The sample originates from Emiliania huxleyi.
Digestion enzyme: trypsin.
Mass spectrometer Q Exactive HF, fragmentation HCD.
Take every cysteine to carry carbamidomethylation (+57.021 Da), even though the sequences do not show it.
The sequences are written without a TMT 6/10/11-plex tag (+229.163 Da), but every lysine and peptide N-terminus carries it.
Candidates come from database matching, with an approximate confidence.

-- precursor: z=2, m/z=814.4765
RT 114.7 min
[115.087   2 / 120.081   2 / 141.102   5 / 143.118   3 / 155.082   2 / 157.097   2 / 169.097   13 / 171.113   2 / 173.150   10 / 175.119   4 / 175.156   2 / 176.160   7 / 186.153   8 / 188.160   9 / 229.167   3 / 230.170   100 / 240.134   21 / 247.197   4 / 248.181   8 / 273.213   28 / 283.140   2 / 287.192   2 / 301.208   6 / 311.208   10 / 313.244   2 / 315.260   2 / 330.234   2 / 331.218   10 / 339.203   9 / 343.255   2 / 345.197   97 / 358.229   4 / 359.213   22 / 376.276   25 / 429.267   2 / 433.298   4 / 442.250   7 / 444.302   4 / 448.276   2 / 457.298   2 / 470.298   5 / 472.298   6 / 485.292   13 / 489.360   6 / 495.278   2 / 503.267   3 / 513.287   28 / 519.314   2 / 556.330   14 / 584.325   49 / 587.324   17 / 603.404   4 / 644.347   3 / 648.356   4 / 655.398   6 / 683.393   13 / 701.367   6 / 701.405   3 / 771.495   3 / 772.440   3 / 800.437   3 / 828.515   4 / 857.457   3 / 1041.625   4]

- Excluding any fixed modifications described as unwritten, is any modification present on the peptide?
  No.

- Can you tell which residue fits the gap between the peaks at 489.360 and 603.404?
  The gap amounts to 114.044; the matching residue is asparagine (N) at residue mass 114.043.

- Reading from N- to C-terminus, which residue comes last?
  It is lysine (K).

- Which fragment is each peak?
  - cleaved tag, 230.17
- a1, 331.22
- b1, 359.21
- y1, 376.28
- a2, 444.30
- b2, 472.30
- y2, 489.36
- b3, 587.32
- y3, 603.40
- b4, 644.35
- b5, 701.37
- y5, 771.50
- a6, 772.44
- b6, 800.44
- y6, 828.52
- b7, 857.46
- y9, 1041.63

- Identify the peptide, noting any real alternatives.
  EIDGGVGPANIK - very high, 99%

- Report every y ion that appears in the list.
  y1, y2, y3, y5, y6 and y9.

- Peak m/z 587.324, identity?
  Identity of m/z 587.324: b3 - the first 3 residues (EID), charge 1+.

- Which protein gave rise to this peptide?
  Ribulose-phosphate 3-epimerase (RPE2, R1CZ77), residues 204 to 215.

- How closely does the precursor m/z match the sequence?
  By calculation the m/z is 814.4746, which means an error of +2.3 ppm.